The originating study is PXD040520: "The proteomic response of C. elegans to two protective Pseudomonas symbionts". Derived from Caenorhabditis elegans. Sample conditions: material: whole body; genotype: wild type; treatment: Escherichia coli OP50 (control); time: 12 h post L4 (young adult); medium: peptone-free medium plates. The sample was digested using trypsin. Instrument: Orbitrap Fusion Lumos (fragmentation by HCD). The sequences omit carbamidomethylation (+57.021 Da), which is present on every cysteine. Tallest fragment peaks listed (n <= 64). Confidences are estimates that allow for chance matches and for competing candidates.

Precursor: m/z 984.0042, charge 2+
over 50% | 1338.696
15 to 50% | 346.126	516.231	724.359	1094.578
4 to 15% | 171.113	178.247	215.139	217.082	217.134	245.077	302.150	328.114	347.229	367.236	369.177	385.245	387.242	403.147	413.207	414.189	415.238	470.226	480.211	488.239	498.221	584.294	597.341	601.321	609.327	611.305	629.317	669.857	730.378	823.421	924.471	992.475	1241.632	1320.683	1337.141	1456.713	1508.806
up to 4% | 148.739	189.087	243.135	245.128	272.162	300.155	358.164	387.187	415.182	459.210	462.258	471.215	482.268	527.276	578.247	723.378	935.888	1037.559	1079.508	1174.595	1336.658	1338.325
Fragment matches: internal-IG 171.113, a2 189.087, internal-IT 215.139, b2 217.082, internal-PF-CO 217.134, internal-EI 243.135, internal-DE 245.077, internal-PF 245.128, internal-GIT 272.162, internal-EIG 300.155, internal-PFG 302.150, b3-H2O 328.114, b3 346.126, y3 347.229, internal-DEI 358.164, internal-DEIG 415.182, internal-GIPF 415.238, b4 459.210, y4 462.258, a5 488.239, b5-H2O 498.221, b5 516.231, a6 601.321, y5 609.327, b6-H2O 611.305, b6 629.317, y12^2 669.857, y6 724.359, y7 823.421, y8 924.471, y9 1037.559, y10 1094.578, y12-H2O 1320.683, y12 1338.696, y14 1508.806
Interpretation: TDEIGIPFGITVDFDSLK
Probability correct: 0.99
Calculated mass: 1965.9935 Da
Mass error: +0.2 ppm
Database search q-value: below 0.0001
Protein match: Glycine--tRNA ligase (gars-1, Q10039)
Position in protein: 671-688
Organism: Caenorhabditis elegans
Residues the ladder does not order: T1-D2, P7-F8, S16-K18